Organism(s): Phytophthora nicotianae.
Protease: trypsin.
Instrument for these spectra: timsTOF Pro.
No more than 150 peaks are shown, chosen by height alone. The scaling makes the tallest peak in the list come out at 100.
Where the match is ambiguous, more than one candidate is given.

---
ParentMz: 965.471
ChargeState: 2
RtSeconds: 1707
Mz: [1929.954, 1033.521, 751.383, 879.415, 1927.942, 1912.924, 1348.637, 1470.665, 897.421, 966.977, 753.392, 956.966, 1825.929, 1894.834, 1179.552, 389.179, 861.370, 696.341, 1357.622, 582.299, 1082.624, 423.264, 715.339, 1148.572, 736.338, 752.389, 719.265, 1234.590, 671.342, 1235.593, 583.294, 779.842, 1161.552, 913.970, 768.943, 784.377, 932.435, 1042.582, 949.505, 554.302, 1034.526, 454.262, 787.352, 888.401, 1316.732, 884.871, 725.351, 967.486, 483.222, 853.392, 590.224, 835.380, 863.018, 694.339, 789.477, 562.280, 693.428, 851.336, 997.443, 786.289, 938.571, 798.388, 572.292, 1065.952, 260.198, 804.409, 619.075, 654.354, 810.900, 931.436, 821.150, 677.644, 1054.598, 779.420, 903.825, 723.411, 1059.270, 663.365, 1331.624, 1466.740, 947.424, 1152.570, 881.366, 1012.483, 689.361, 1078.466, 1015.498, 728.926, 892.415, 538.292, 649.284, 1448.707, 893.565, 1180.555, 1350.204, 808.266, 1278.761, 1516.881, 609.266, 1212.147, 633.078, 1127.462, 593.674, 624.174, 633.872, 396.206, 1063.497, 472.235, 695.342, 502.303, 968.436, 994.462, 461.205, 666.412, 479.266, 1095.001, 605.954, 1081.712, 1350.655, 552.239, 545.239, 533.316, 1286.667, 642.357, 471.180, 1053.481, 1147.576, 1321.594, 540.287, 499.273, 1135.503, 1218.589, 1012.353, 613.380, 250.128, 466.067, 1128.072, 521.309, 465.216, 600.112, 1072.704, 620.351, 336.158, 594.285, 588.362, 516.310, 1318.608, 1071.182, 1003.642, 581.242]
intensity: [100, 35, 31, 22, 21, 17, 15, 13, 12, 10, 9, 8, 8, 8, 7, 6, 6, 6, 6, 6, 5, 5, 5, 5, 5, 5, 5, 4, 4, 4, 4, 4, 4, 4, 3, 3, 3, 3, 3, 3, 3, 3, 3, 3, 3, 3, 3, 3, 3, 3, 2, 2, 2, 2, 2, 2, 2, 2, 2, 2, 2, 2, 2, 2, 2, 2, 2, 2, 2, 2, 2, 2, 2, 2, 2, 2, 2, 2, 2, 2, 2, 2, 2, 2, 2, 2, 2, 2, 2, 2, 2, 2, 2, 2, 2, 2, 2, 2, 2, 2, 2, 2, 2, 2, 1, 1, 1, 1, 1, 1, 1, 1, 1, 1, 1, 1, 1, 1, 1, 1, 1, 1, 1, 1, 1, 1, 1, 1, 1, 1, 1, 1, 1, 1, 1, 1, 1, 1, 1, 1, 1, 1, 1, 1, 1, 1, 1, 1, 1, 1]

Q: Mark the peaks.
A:
- y2, 260.198
- b3, 336.158
- y3, 423.264
- b4-H2O, 465.216
- b4, 483.222
- a5, 554.302
- b5, 582.299
- y4, 583.294
- b6, 696.341
- y6, 751.383
- y6 isotope, 752.389
- b8-H2O, 879.415
- b8, 897.421
- precursor-NH3++, 956.966
- b9, 994.462
- y9, 1033.521
- y9 isotope, 1034.526
- y10, 1147.576
- b11-H2O, 1161.552
- b11, 1179.552
- b11 isotope, 1180.555
- y11, 1234.590
- y11 isotope, 1235.593
- y12-NH3, 1331.624
- y12, 1348.637

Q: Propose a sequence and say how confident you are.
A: {"AYTFVNSNPGQPAC[Carbamidomethyl]YLK": "99%"}

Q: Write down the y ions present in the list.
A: y2, y3, y4, y6, y9, y10, y11 and y12.

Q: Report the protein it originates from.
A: Apple domain-containing protein (L917_10903, W2L0R5), residues 135 to 151; the same sequence is also encoded elsewhere (other genes: 4).

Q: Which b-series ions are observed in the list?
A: b3, b4, b5, b6, b8, b9 and b11.